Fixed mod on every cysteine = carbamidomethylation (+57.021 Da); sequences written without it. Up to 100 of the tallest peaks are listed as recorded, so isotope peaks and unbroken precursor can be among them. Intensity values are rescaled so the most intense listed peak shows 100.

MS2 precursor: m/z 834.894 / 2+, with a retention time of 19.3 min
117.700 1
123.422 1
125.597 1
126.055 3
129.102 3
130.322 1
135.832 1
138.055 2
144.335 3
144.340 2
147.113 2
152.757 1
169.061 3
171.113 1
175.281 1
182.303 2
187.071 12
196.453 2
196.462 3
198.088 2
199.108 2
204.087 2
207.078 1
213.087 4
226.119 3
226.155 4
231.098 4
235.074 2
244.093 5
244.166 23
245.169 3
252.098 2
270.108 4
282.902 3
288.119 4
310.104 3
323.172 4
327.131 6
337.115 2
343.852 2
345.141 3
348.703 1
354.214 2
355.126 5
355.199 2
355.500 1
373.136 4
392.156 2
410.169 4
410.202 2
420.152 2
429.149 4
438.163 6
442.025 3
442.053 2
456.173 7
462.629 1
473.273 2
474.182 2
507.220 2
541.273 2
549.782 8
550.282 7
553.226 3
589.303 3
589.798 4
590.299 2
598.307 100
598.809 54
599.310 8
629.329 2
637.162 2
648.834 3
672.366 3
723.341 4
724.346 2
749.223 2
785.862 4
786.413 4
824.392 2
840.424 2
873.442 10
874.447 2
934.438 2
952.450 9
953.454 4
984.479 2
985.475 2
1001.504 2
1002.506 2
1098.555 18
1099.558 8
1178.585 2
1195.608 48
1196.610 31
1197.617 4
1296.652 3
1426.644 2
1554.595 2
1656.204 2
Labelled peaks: 129.102 -> y1-H2O, 147.113 -> y1, 169.061 -> b2-H2O, 171.113 -> internal TP-CO, 187.071 -> b2, 199.108 -> internal TP, 213.087 -> internal ET-H2O, 226.119 -> internal PQ, 226.155 -> y2-H2O, 231.098 -> internal ET, 244.093 -> b3, 244.166 -> y2, 245.169 -> y2 M+1, 270.108 -> internal GET-H2O, 288.119 -> internal GET, 323.172 -> internal PPQ, 345.141 -> a4, 354.214 -> y3-H2O, 355.126 -> b4-H2O, 355.199 -> y3-NH3, 373.136 -> b4, 410.202 -> internal PPQS, 456.173 -> b5-H2O, 473.273 -> y4, 474.182 -> b5, 541.273 -> y10-NH3^2, 549.782 -> y10^2, 550.282 -> y10^2 M+1, 553.226 -> b6-H2O, 589.303 -> y11-H2O^2, 589.798 -> y11-NH3^2, 590.299 -> y11-NH3^2 M+1, 598.307 -> y11^2, 598.809 -> y11^2 M+1, 599.310 -> y11^2 M+2, 648.834 -> y12^2, 672.366 -> y6, 786.413 -> y7, 873.442 -> y8, 874.447 -> y8 M+1, 984.479 -> y9-NH3, 985.475 -> y9-NH3 M+1, 1001.504 -> y9, 1002.506 -> y9 M+1, 1098.555 -> y10, 1099.558 -> y10 M+1, 1178.585 -> y11-NH3, 1195.608 -> y11, 1196.610 -> y11 M+1, 1197.617 -> y11 M+2, 1296.652 -> y12
Best hit: EGGETPPQSNAQTQPK (very high)
Modified residues: none | Molecular formula: C68H109N21O28 | Calculated monoisotopic mass: 1667.7751 Da | Bonds covered: 12 of 15 | Precursor neutral mass: 1667.773 Da | Order not fixed by the main ion series: E1-G2, A11-Q12, T13-Q14

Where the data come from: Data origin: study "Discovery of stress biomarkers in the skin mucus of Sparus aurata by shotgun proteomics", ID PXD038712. Taxon: Sparus aurata. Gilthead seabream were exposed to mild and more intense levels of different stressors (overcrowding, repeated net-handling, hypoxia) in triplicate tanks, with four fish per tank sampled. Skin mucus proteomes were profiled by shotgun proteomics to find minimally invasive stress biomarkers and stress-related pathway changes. Recorded for this sample: material: skin mucus; treatment: hypoxia. Peptides were generated by digestion with trypsin. The instrument in this experiment was Q Exactive.